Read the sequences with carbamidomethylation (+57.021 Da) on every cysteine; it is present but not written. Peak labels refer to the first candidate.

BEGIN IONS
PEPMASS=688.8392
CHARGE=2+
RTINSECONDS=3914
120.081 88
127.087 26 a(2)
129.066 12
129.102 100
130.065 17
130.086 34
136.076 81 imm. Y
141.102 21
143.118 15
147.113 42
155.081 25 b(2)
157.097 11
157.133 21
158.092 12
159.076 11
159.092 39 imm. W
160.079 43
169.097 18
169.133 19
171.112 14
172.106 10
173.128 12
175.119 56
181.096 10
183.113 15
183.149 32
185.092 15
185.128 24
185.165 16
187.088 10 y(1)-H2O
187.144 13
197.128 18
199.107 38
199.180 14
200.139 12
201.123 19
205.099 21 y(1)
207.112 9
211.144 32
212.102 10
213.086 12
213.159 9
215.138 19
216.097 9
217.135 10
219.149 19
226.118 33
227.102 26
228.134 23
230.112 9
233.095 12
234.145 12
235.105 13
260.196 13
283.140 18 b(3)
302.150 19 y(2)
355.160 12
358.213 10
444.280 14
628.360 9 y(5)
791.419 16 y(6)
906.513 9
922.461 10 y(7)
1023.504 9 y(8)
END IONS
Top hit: GPQATMYAVRPW
Match probability: 90%
Alternative assignments: none
Calculated monoisotopic mass: 1375.6707 Da
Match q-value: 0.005
Source protein: Methylmalonyl-CoA mutase (ACCUM_4111, A0A5S4EMK9)
Protein positions: 71-82
Peptide ends: one end was not made by the enzyme

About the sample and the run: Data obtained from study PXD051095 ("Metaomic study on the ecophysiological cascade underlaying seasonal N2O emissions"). Long-term metaproteomics, resolved with metagenomes, was combined with ex situ kinetic tests to study the ecophysiology of a nitrous oxide (N2O)-emitting wastewater treatment plant community across seasons. The aim was to find the environmental and operational triggers of nitrification imbalance that lead to N2O emissions. Runs are activated sludge biomass samples collected over time. Bead-beating in TEAB/NaDOC/B-PER, TCA precipitation, urea, DTT/IAA, trypsin digestion, HLB SPE; nanoLC C18 150-min gradient on Q Exactive Plus, DDA top10 HCD. Protein digestion was performed with trypsin. MS2 spectra: HCD, acquired on Q Exactive Plus.